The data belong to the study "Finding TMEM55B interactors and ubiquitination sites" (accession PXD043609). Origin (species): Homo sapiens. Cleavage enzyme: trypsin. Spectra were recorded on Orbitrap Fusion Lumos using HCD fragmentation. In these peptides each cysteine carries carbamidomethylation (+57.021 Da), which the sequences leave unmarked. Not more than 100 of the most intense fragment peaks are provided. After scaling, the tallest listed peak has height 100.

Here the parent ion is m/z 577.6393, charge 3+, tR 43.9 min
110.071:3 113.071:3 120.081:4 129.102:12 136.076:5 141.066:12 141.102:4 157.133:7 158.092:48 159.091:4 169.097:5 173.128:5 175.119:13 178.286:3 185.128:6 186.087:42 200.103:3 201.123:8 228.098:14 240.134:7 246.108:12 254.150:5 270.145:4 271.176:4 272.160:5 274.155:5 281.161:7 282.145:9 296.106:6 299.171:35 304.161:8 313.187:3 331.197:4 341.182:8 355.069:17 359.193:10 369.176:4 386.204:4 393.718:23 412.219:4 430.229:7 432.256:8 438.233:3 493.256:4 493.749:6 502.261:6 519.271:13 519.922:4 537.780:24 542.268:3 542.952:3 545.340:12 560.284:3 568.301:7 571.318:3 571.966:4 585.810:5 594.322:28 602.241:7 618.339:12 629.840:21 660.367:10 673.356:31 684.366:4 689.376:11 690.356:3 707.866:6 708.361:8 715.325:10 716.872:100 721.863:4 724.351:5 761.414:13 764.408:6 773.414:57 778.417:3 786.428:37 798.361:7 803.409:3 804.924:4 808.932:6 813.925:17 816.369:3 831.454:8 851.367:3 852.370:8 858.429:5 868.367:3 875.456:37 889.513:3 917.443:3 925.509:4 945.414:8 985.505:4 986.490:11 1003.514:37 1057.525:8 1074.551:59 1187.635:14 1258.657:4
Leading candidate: NALSSALAQNTDLKER [high, 99%]
Modifications: none | Calculated monoisotopic mass: 1729.8959 Da | Mass error: +0.1 ppm | Backbone bonds with an ion: 15 of 15 | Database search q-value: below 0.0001 | Stretches of unproven order: none
Interpreted peaks: y_13^2 = 716.872; y_9 = 1074.551; y_14^2 = 773.414; a_2 = 158.092; b_2 = 186.087; y_8 = 1003.514; y_7 = 875.456; b_3 = 299.171; y_12^2 = 673.356; y_10^2 = 594.322; y_9^2 = 537.780; y_11^2 = 629.840; int. SSA-H2O = 228.098; y_10 = 1187.635; y_6 = 761.414; y_1 = 175.119; y_4 = 545.340; int. SSA = 246.108; y_8-NH3 = 986.490; y_5 = 660.367; int. ALSS = 359.193; b_3-NH3 = 282.145; y_9-NH3 = 1057.525; int. LS = 201.123; y_2 = 304.161; y_13-NH3^2 = 708.361; y_3 = 432.256; b_3-H2O = 281.161; int. AL-CO = 157.133; y_8-NH3^2 = 493.749; y_13-H2O^2 = 707.866; y_14-H2O^2 = 764.408; y_15^2 = 808.932; y_8^2 = 502.261; int. AL = 185.128; y_10-NH3^2 = 585.810; int. ALS = 272.160; y_7-NH3 = 858.429; int. LS-CO = 173.128; int. ALS-H2O = 254.150; y_8-H2O = 985.505; b_4-NH3 = 369.176; b_4 = 386.204; a_3 = 271.176; prec-NH3^3 = 571.966; y_8-H2O^2 = 493.256; int. AQ = 200.103; y_7^2 = 438.233; int. LAQ = 313.187